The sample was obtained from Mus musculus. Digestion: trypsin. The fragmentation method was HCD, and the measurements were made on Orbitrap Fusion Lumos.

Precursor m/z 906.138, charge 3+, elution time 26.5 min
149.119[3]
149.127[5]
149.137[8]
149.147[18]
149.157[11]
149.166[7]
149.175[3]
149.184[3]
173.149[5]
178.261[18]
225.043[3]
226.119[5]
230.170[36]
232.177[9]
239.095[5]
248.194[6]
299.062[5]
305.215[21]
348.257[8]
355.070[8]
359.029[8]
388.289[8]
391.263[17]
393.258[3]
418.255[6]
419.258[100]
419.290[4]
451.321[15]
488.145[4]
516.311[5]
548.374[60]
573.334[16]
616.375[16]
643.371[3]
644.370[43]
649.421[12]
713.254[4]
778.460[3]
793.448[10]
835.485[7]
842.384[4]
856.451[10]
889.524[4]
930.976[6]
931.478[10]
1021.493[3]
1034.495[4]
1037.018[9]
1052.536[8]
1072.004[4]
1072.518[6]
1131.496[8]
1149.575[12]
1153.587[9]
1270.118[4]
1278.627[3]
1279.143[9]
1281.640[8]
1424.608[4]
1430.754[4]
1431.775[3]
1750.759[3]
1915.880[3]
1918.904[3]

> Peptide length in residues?
The peptide is 17 residues long.

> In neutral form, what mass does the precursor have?
Taking the proton mass 1.00728 off the m/z and then multiplying by 3 gives 2715.392 Da.

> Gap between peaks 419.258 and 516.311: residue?
The peaks are 97.053 apart, matching proline (P) with residue mass 97.053.

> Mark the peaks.
419.258: b1, 548.374: y2, 644.370: b4, 305.215: whole tag, 391.263: a1, 573.334: b3, 616.375: a4, 451.321: y1, 649.421: y3, 1149.575: y16 2+, 931.478: y11 2+ M+1, 793.448: y9 2+, 856.451: b6, 1037.018: y13 2+, 1153.587: y8, 1052.536: y7, 835.485: y5, 930.976: y11 2+, 226.119: int. PGA, 516.311: b2, 488.145: int. PN(+0.98)C(+57.02)D, 1034.495: b14 2+, 1021.493: int. PN(+0.98)C(+57.02)DK(+304.21)T, 778.460: y4

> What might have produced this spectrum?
{"(+304.21)-NPGAPN(+0.98)C(+57.02)DK(+304.21)TGC(+57.02)GETPK(+304.21)": "98%"}

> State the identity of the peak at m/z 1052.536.
At m/z 1052.536: y7, corresponding to the last 7 residues (GCGETPK), charge 1+.

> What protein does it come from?
Sarcalumenin (Srl, Q7TQ48), residues 450 to 466.

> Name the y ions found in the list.
y1, y2, y3, y4, y5, y7, y8, y9, y11, y13 and y16.